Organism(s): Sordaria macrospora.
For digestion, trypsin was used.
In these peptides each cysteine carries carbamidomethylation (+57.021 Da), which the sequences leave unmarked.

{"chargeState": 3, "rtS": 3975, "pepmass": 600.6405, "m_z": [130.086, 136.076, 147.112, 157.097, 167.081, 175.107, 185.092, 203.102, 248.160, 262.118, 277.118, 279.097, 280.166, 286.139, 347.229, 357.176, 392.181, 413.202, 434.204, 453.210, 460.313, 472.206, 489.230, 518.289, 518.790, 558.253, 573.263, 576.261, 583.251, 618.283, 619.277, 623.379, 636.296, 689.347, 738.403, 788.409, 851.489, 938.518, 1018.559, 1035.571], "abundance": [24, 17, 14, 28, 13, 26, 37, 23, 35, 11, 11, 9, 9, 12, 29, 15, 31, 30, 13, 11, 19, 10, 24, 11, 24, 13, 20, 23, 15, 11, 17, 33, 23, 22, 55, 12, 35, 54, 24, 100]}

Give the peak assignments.
y1+ at 147.112, y2+ at 248.160, y3+ at 347.229, y4+ at 460.313, y5+ at 623.379, y6+ at 738.403, y7+ at 851.489, y8+ at 938.518, y9+ at 1035.571, y9++ at 518.289, b2+ at 203.102, b5+ at 489.230, b6+ at 636.296, y1-NH3+ at 130.086, b2-H2O+ at 185.092, b3-H2O+ at 286.139, b4-H2O+ at 357.176, b5-NH3+ at 472.206, b6-H2O+ at 618.283, b6-NH3+ at 619.277, a2+ at 175.107, internal NF at 262.118, internal FE at 277.118, internal DY at 279.097, internal LDY at 392.181, internal PSLD at 413.202, internal TANF at 434.204, internal PSLDYI at 689.347, imm(Y) at 136.076

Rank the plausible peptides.
1. TTTANFEPSLDYIVTK (99%)

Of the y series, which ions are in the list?
y1, y2, y3, y4, y5, y6, y7, y8 and y9.